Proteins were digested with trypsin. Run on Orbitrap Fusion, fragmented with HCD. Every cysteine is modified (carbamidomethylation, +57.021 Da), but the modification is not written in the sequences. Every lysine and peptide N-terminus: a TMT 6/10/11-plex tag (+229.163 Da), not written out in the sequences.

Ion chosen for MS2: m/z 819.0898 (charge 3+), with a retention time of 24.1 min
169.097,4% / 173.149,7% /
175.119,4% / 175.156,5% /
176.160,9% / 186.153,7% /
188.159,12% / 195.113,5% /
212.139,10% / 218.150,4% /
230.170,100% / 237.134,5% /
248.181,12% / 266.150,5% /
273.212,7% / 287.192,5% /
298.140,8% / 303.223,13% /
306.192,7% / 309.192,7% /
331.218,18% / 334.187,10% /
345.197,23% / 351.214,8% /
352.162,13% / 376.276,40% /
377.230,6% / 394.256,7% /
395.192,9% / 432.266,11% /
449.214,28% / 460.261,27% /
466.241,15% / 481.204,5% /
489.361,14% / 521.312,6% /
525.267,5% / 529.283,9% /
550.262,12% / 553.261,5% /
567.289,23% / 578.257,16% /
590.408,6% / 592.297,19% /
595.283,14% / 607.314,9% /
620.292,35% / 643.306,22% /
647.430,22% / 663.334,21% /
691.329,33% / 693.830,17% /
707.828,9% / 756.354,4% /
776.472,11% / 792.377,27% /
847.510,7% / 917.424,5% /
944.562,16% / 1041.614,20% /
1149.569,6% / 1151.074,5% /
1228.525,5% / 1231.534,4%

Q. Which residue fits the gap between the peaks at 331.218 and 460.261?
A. Taking the difference yields 129.043, in agreement with glutamate (E), residue mass 129.043.

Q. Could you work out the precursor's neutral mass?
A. Applying (m/z − 1.00728) × 3 yields 2454.248 Da.

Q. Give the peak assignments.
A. 376.276 is y1, 489.361 is y2, 590.408 is y3, 647.430 is y4, 776.472 is y5, 847.510 is y6, 944.562 is y7, 1041.614 is y8, 521.312 is y8(2+), 331.218 is b1, 460.261 is b2, 620.292 is b3, 691.329 is b4, 917.424 is b6, 643.306 is b9(2+), 707.828 is b10(2+), 756.354 is b11(2+), 287.192 is y3-NH3(2+), 303.223 is a1, 432.266 is a2, 592.297 is a3, 663.334 is a4, 266.150 is internal PPA, 298.140 is internal AEP, 351.214 is internal PPR, 395.192 is internal AEPP, 466.241 is internal PPRD, 553.261 is internal PPAEGT, 595.283 is internal PPRDE, 230.170 is intact tag

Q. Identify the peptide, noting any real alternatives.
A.
1) TECAEPPRDEPPAEGTLK (confidence 99%)

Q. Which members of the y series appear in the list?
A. y1, y2, y3, y4, y5, y6, y7 and y8.

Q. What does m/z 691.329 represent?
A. m/z 691.329 is b4: the first 4 residues (TECA), charge 1+.

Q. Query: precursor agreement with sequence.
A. Error in ppm: +0.4 (calculated m/z 819.0895).